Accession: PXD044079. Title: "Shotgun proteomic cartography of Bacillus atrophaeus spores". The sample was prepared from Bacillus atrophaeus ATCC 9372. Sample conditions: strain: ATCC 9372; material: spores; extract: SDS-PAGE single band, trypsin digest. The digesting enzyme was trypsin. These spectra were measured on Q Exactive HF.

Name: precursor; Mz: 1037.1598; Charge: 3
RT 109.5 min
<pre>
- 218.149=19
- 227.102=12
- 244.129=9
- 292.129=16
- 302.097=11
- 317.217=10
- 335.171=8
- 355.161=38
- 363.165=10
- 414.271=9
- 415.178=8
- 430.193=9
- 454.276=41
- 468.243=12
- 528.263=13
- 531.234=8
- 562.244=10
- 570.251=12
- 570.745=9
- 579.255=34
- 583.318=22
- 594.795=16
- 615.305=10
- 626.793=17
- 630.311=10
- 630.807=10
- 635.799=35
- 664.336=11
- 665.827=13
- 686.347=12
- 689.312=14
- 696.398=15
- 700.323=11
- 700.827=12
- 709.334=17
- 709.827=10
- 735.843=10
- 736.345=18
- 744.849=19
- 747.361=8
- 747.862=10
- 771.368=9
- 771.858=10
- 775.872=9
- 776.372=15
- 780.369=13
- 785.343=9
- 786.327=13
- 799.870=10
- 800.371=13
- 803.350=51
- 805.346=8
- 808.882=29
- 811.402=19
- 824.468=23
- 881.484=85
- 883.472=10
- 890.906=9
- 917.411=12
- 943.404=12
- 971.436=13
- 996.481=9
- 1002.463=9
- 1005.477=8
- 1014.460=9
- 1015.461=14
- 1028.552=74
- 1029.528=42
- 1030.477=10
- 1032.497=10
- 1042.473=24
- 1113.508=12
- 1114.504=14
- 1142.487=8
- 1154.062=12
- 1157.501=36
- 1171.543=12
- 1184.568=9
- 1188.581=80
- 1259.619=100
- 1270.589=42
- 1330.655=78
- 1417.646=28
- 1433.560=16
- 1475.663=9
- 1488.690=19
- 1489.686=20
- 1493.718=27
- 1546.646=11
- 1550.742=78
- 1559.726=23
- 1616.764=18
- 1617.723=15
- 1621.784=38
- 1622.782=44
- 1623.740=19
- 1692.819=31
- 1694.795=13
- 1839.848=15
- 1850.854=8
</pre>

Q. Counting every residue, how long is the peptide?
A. Peptide length = 30 residues.

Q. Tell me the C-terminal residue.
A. That is lysine (K).

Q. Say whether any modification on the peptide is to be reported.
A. Yes. Reportable: carbamidomethylation on C20.

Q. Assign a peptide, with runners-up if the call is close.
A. {"KDGETGTNPEQLFAAGYAAC(cam)FGGALEHVAK": "very high"}

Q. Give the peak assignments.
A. 218.149 (y2) | 227.102 (b2-17) | 244.129 (b2) | 292.129 (internal AGY) | 302.097 (internal DGE) | 317.217 (y3) | 355.161 (internal PEQ) | 363.165 (internal AAGY) | 430.193 (b4) | 454.276 (y4) | 468.243 (internal PEQL) | 531.234 (b5) | 570.251 (b6-18) | 570.745 (b11-17^2) | 579.255 (b11^2) | 583.318 (y5) | 594.795 (y11^2) | 626.793 (b12-18^2) | 630.311 (y12^2) | 630.807 (y12^2+i) | 635.799 (b12^2) | 665.827 (y13^2) | 686.347 (internal PEQLFA) | 689.312 (b7) | 696.398 (y6) | 700.323 (b13-18^2) | 700.827 (b13-17^2) | 709.334 (b13^2) | 735.843 (b14-18^2) | 736.345 (b14-17^2) | 744.849 (b14^2) | 747.361 (y14^2) | 747.862 (y14^2+i) | 771.368 (b15-18^2) | 771.858 (b15-17^2) | 775.872 (y15^2) | 776.372 (y15^2+i) | 780.369 (b15^2) | 785.343 (b8-18) | 786.327 (b8-17) | 799.870 (b16-18^2) | 800.371 (b16-17^2) | 803.350 (b8) | 808.882 (b16^2) | 824.468 (y8) | 881.484 (y9) | 917.411 (b18-17^2) | 1028.552 (y10) | 1032.497 (y20-17^2) | 1154.062 (y22^2) | 1157.501 (b11) | 1171.543 (y11-17) | 1188.581 (y11) | 1259.619 (y12) | 1270.589 (b12) | 1330.655 (y13) | 1417.646 (b13) | 1488.690 (b14) | 1489.686 (b14+i) | 1493.718 (y14) | 1550.742 (y15) | 1559.726 (b15) | 1616.764 (b16) | 1621.784 (y16) | 1622.782 (y16+i) | 1692.819 (y17) | 1850.854 (b18)